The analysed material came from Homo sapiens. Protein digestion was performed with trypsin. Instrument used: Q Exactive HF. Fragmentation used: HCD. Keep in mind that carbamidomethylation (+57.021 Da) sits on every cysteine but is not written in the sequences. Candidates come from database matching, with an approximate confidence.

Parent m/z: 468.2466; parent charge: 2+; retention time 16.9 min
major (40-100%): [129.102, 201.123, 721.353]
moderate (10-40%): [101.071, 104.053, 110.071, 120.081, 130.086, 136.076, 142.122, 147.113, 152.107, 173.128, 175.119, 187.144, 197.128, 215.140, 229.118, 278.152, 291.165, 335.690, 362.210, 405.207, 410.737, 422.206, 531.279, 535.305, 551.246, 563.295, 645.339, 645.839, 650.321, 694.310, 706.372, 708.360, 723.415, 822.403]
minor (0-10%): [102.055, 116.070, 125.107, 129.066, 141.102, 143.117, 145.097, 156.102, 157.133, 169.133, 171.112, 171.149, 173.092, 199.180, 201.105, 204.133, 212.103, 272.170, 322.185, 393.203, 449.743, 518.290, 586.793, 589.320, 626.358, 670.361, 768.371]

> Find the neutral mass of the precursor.
Neutral mass: 934.479 Da; formula: (m/z − 1.00728) × 2.

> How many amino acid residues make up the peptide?
The peptide is 9 residues long.

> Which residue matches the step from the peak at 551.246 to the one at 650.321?
The separation is 99.075, consistent with valine (V) at residue mass 99.068.

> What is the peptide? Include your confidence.
LTAVEGSMK
How sure: 99%
Other contenders: none

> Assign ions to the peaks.
102.055 -> Imm-E | 104.053 -> Imm-M | 129.102 -> y1-H2O | 130.086 -> y1-NH3 | 147.113 -> y1 | 187.144 -> a2 | 197.128 -> b2-H2O | 215.140 -> b2 | 278.152 -> y2 | 422.206 -> y4 | 551.246 -> y5 | 650.321 -> y6 | 721.353 -> y7 | 822.403 -> y8
Probable second peptide in the scan: DISTLNSGK (2+, m/z 467.74): 204.133 -> y2 | 229.118 -> b2 | 291.165 -> y3 | 405.207 -> y4 | 518.290 -> y5 | 706.372 -> y7